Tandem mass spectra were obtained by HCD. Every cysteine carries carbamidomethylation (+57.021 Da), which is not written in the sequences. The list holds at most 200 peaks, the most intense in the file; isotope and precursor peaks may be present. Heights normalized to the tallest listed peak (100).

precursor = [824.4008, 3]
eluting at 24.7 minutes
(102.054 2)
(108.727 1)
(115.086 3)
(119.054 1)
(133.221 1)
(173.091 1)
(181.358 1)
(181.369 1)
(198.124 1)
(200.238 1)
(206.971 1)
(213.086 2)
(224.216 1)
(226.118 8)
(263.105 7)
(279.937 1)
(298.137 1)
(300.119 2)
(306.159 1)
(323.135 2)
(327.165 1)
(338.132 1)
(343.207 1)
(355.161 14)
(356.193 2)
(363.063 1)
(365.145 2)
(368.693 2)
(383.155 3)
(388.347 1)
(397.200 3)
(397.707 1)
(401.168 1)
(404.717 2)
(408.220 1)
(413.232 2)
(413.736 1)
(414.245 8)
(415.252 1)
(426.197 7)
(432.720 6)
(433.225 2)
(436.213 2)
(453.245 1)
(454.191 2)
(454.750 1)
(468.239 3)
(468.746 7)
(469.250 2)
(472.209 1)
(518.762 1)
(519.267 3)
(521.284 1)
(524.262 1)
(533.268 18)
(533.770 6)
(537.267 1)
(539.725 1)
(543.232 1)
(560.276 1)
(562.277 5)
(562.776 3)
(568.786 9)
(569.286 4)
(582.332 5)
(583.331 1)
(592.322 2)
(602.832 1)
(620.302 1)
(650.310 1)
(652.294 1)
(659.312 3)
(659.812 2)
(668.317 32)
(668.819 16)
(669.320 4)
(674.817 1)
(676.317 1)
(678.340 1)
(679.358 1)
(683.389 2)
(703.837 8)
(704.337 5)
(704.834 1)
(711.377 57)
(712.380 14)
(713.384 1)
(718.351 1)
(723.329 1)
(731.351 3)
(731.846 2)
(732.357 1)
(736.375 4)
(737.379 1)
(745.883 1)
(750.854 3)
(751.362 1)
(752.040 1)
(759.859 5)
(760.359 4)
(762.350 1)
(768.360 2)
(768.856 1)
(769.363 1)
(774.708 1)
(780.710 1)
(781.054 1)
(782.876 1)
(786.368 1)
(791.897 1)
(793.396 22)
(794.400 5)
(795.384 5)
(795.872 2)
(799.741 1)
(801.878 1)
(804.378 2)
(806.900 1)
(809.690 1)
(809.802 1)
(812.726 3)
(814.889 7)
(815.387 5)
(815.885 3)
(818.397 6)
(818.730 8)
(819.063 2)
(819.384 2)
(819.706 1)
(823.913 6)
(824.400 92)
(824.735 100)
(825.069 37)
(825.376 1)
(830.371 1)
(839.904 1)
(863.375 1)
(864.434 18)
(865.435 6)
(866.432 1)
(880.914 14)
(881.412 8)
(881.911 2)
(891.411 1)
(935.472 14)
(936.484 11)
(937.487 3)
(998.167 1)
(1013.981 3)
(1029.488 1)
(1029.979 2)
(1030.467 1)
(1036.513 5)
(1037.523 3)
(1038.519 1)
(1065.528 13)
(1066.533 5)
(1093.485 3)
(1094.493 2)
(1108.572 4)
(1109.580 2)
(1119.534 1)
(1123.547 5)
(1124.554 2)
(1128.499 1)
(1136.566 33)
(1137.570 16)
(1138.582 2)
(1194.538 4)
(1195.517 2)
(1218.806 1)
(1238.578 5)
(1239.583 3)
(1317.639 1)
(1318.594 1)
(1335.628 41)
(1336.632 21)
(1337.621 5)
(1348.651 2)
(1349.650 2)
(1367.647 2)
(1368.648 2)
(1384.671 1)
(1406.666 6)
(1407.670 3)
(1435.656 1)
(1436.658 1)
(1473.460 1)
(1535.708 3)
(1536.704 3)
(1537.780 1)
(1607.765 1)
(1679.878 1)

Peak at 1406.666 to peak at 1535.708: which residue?
The gap is 129.042, which matches glutamate (E), residue mass 129.043.

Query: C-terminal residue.
M, methionine.

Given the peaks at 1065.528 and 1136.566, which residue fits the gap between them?
Observed 71.038, residue mass 71.037, matched to alanine (A).

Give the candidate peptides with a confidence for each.
* SRVAPAEPQEAPDSTAAGGSASKRM - confident, 99%

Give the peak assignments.
824.735 parent^3 13C, 824.400 parent^3, 711.377 b7, 1335.628 y14, 825.069 parent^3 13C2, 1136.566 b11, 668.317 y14^2, 793.396 y8, 1336.632 y14 13C, 864.434 y9, 533.268 b10^2, 668.819 y14^2 13C, 1137.570 b11 13C, 880.914 y18^2, 712.380 b7 13C, 935.472 y10, 355.161 internal-EPQ, 1065.528 b10, 936.484 y10 13C, 568.786 b11^2, 881.412 y18^2 13C, 226.118 internal-PQ, 414.245 b4, 818.730 parent-H2O^3 13C, 703.837 y15^2, 468.746 b9^2, 426.197 internal-AEPQ, 533.770 b10^2 13C, 1406.666 y15, 432.720 y9^2, 865.435 y9 13C, 818.397 parent-H2O^3, 582.332 b6, 794.400 y8 13C, 1036.513 y11, 562.277 y12^2, 1066.533 b10 13C, 759.859 b15-H2O^2, 704.337 y15^2 13C, 795.384 b16-H2O^2, 1238.578 y13, 1123.547 y12, 736.375 y7, 1108.572 a11, 569.286 b11^2 13C, 669.320 y14^2 13C2, 760.359 b15-H2O^2 13C, 1536.704 y16 13C, 1407.670 y15 13C, 937.487 y10 13C2, 1535.708 y16, 1037.523 y11 13C, 397.200 y8^2, 468.239 y10^2, 659.312 y14-H2O^2, 1239.583 y13 13C, 562.776 y12^2 13C, 1124.554 y12 13C, 804.378 b16^2, 768.360 y16^2, 819.063 parent-H2O^3 13C2, 469.250 b9^2 13C, 404.717 b8^2, 356.193 b7^2, 1138.582 b11 13C2, 795.872 b16-NH3^2, 881.911 y18^2 13C2, 102.054 immonium E, 300.119 internal-PDS, 213.086 internal-PD, 592.322 y5, 1349.650 b13 13C, 1348.651 b13, 1109.580 a11 13C, 659.812 y14-H2O^2 13C, 368.693 y7^2, 433.225 y9^2 13C, 1029.488 y21^2, 1607.765 b16, 1318.594 y14-NH3, 652.294 internal-PAEPQE, 1038.519 y11 13C2, 718.351 b14^2, 769.363 y16^2 13C2, 401.168 internal-PDST, 839.904 b17^2, 521.284 y4, 704.834 y15^2 13C2, 713.384 b7 13C2, 737.379 y7 13C, 768.856 y16^2 13C, 415.252 b4 13C, 518.762 y11^2, 679.358 y6, 524.262 b10-H2O^2, 298.137 internal-PAE, 198.124 internal-PQ-CO, 1119.534 b11-NH3, 866.432 y9 13C2, 306.159 y2, 583.331 b6 13C, 343.207 b3, 173.091 internal-TA, 560.276 b11-NH3^2

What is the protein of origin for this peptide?
Triokinase/FMN cyclase (TKFC, Q3LXA3), residues 350 to 374.

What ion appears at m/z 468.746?
Assignment for m/z 468.746: b9^2, i.e. the first 9 residues (SRVAPAEPQ), charge 2+.